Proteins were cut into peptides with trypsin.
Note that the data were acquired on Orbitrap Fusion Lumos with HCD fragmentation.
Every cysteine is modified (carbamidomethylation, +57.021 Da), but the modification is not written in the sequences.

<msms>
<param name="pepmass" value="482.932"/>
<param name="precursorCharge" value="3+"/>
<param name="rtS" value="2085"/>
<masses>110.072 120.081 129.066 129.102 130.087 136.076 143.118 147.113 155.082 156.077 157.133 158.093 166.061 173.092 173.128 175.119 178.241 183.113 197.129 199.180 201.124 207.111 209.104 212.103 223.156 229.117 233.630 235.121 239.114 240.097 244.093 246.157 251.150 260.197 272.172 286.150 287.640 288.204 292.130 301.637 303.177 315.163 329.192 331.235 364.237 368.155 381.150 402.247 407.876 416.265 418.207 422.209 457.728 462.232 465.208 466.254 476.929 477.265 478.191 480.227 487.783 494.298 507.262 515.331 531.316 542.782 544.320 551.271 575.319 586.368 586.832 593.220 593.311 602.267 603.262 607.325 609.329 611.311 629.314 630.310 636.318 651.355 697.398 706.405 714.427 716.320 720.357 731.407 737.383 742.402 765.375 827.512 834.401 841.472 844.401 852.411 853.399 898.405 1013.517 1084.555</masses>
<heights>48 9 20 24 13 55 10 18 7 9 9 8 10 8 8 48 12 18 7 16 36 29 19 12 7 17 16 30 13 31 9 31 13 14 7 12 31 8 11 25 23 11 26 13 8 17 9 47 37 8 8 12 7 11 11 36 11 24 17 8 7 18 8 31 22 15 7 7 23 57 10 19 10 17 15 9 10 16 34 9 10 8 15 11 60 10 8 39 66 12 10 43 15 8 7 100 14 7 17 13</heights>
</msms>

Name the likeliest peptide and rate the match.
QQEPHLQALVQR
Posterior probability: 0.99

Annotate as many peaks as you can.
110.072 [imm(H)], 158.093 [y1-NH3], 175.119 [y1], 239.114 [b2-H2O], 240.097 [b2-NH3], 286.150 [y2-NH3], 301.637 [b5-H2O++], 303.177 [y2], 368.155 [b3-H2O], 402.247 [y3], 422.209 [b7-H2O++], 457.728 [b8-H2O++], 465.208 [b4-H2O], 476.929 [parent-H2O+++], 515.331 [y4], 531.316 [y9++], 586.368 [y5], 586.832 [y10-H2O++], 602.267 [b5-H2O], 651.355 [y11-NH3++], 697.398 [y6-NH3], 714.427 [y6], 827.512 [y7], 844.401 [b7-NH3]

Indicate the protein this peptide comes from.
Phenylacetate-coenzyme A ligase (Moth_0933, Q2RJY9), residues 21 to 32; it is shared, with other genes numbering 2.

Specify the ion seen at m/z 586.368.
What appears at m/z 586.368 is y5, namely the last 5 residues (ALVQR), charge 1+.

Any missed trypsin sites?
No, none.